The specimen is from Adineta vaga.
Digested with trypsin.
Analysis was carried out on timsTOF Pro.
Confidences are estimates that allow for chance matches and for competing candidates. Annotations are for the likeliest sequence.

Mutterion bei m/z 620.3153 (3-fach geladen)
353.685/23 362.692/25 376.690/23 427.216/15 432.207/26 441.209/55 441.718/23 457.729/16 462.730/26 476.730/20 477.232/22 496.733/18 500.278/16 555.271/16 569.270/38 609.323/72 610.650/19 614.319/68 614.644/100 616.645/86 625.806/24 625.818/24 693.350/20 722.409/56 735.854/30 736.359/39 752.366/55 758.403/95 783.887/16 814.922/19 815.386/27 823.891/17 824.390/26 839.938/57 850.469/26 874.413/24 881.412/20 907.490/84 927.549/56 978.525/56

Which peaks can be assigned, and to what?
parent-NH3+++ at 614.644, y8 at 907.490, y5 at 609.323, parent-H2O+++ at 614.319, y6 at 722.409, y9 at 978.525, b7++ at 441.209, b6 at 752.366, b13++ iso1 at 736.359, b10++ at 569.270, b13++ at 735.854, y7 at 850.469, b7-H2O++ at 432.207, b11++ at 625.806, b6++ at 376.690, b8++ iso1 at 477.232, b8++ at 476.730, b7 at 881.412, y14++ at 814.922, b9-NH3++ at 496.733, b4 at 500.278, b14-NH3++ at 783.887

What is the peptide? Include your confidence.
ETLRDHEAGQLYGLEK
Confidence in the match: 99%
Runners-up: nothing close

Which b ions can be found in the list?
b4, b6, b7, b8, b10, b11 and b13.